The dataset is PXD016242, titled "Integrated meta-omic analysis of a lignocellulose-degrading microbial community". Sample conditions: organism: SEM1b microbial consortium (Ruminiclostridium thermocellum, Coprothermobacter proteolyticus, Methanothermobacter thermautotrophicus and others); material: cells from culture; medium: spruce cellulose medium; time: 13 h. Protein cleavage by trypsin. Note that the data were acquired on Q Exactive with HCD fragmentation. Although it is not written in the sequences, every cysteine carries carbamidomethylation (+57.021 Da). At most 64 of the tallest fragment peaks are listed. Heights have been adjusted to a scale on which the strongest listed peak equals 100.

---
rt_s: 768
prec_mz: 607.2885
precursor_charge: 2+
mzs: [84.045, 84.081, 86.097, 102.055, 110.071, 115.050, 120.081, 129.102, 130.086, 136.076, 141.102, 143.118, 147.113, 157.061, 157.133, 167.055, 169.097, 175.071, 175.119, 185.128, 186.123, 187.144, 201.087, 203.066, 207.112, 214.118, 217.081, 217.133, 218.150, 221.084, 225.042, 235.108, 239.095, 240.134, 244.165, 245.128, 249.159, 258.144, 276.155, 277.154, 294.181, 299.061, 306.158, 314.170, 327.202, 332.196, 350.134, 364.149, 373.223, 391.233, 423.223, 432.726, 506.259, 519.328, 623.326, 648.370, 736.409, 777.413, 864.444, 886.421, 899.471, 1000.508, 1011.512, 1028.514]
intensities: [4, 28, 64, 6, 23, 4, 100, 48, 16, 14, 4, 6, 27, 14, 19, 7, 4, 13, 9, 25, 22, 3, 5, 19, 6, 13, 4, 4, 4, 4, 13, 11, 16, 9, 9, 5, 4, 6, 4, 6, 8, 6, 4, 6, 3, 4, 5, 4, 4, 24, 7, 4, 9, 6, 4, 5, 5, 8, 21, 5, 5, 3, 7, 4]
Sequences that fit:
1) SDFSEEKPFK | 99%
Formula: C55H80N12O19
Theoretical neutral mass: 1212.5663 Da
Explained intensity: 49%
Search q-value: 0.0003
Organism: Methanothermobacter thermautotrophicus
Assignments: 84.045 = imm(E-H2O) | 84.081 = imm(K-NH3) | 102.055 = imm(E) | 120.081 = imm(F) | 129.102 = y1-H2O | 130.086 = y1-NH3 | 147.113 = y1 | 175.071 = a2 | 203.066 = b2 | 277.154 = y2-NH3 | 294.181 = y2 | 350.134 = b3 | 364.149 = internal FSE | 373.223 = y3-H2O | 391.233 = y3 | 432.726 = y7^2 | 506.259 = y8^2 | 519.328 = y4 | 648.370 = y5 | 777.413 = y6 | 864.444 = y7 | 1011.512 = y8
Likely co-fragmented peptide: IAEYLQNHPK (2+), giving 185.128 = b2 | 244.165 = y2 | 314.170 = b3 | 623.326 = y5 | 736.409 = y6 | 899.471 = y7 | 1028.514 = y8